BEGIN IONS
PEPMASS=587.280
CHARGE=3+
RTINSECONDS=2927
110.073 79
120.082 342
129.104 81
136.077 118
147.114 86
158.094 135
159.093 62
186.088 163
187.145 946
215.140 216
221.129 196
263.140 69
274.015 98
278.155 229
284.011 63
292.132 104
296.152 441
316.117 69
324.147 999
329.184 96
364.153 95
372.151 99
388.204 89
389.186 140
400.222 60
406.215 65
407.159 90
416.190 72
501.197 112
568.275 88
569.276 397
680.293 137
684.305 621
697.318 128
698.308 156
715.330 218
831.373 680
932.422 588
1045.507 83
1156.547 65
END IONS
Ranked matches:
#1 TINAGEELTFDYQMK	0.99
Formula: C77H118N18O27S; Monoisotopic mass: 1758.8135 Da; Intensity explained: 74%; Source protein: Histone-lysine N-methyltransferase SUV39H2 (SUV39H2, Q9H5I1); Location: 361-375; Neutral mass: 1758.818 Da
Identified fragments: a2 at 187.145 | y6 at 831.373 | y5 at 684.305 | y7 at 932.422 | y4 at 569.276 | F immonium at 120.082 | y2 at 278.155 | b7 at 715.330 | b2 at 215.140 | int(NA) at 186.088 | b7-NH3 at 698.308 | y3-NH3 at 389.186 | int(NA-CO) at 158.094 | b7-H2O at 697.318 | Y immonium at 136.077 | int(YQ) at 292.132 | int(NAGE) at 372.151 | b3 at 329.184 | int(TFD) at 364.153 | int(DYQ) at 407.159 | y3-H2O at 388.204 | b6-H2O at 568.275 | y1 at 147.114 | y8 at 1045.507 | y1-H2O at 129.104 | y6++ at 416.190 | int(GEE) at 316.117 | y3 at 406.215 | y9-H2O at 1156.547 | b4 at 400.222

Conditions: Source organism: Homo sapiens. Proteins were subjected to digestion with trypsin. These are HCD spectra.